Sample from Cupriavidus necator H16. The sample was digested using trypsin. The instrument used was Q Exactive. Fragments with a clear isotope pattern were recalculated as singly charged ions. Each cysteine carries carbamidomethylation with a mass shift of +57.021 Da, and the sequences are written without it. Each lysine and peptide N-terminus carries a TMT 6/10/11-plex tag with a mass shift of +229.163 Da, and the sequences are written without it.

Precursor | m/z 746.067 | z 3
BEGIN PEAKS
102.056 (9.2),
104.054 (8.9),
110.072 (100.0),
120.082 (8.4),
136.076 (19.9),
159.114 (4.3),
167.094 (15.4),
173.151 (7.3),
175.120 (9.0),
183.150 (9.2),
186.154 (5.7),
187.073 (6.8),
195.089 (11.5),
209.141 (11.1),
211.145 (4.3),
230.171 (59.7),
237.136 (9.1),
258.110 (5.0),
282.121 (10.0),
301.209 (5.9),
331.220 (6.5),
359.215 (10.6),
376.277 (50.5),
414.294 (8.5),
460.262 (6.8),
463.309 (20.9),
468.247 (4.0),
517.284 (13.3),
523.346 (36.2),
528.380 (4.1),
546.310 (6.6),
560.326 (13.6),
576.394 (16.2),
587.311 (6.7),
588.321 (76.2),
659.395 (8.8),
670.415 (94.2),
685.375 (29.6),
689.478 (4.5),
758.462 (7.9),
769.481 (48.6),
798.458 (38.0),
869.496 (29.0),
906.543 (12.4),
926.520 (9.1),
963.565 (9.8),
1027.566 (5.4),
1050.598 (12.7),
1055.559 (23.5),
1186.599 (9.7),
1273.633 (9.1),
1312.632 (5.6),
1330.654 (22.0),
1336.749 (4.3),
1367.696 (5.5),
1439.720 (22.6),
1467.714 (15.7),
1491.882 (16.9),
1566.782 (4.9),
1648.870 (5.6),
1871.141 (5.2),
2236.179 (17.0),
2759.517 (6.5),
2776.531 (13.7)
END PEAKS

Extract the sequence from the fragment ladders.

The precursor is at m/z 746.067, its charge is 3+, and its neutral mass is 2235.179 Da.

Series: y; read from: C-terminus; start: water plus a proton (19.018):
y1 376.277: +357.259 = K(+229.16)
y2 523.346: +147.069 = F
y3 670.415: +147.069 = F
y4 769.481: +99.066 = V
y5 906.543: +137.062 = H
y6 963.565: +57.022 = G
y7 1050.598: +87.033 = S
y? 1367.696: +317.098 = a gap (residues unknown)
y? 1648.870: +281.174 = a gap (residues unknown)
The gap from the last y ion to the whole peptide (MH+) is 587.32, which corresponds to a gap (residues unknown)

b ions, from the N-terminus, starting at a proton (1.007):
b1 359.215: +358.208 = E with the terminal +229.16
b2 460.262: +101.047 = T
b3 517.284: +57.022 = G
b4 588.321: +71.037 = A
b5 685.375: +97.054 = P
b6 798.458: +113.083 = L/I
b7 869.496: +71.038 = A
b8 926.520: +57.024 = G
b9 1055.559: +129.039 = E
b10 1186.599: +131.040 = M
b11 1273.633: +87.034 = S
b12 1330.654: +57.021 = G
b13 1467.714: +137.060 = H
b14 1566.782: +99.068 = V
Whole peptide (MH+, less water) minus the last b ion: 651.39 = a gap (residues unknown)

ETGAPIAGEMSGHVFFK is the matched peptide, and its calculated mass is 2235.176 Da. These steps cannot tell L from I.

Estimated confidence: very high, 99%
Labelled peaks: 102.056 [Imm-E]; 104.054 [Imm-M]; 110.072 [Imm-H]; 120.082 [Imm-F]; 167.094 [int GH-CO]; 183.150 [int PI-CO]; 187.073 [int GE]; 195.089 [int GH]; 209.141 [int HV-CO]; 211.145 [int PI]; 230.171 [cleaved tag]; 237.136 [int HV]; 258.110 [int AGE]; 282.121 [int SGH]; 331.220 [a1+]; 359.215 [b1+]; 376.277 [y1+]; 460.262 [b2+]; 468.247 [int PIAGE]; 517.284 [b3+]; 523.346 [y2+]; 560.326 [a4+]; 588.321 [b4+]; 670.415 [y3+]; 685.375 [b5+]; 769.481 [y4+]; 798.458 [b6+]; 869.496 [b7+]; 906.543 [y5+]; 926.520 [b8+]; 963.565 [y6+]; 1027.566 [a9+]; 1050.598 [y7+]; 1055.559 [b9+]; 1186.599 [b10+]; 1273.633 [b11+]; 1312.632 [b12-H2O+]; 1330.654 [b12+]; 1367.696 [y10+]; 1439.720 [a13+]; 1467.714 [b13+]; 1566.782 [b14+]; 1648.870 [y13+]; 2236.179 [p+]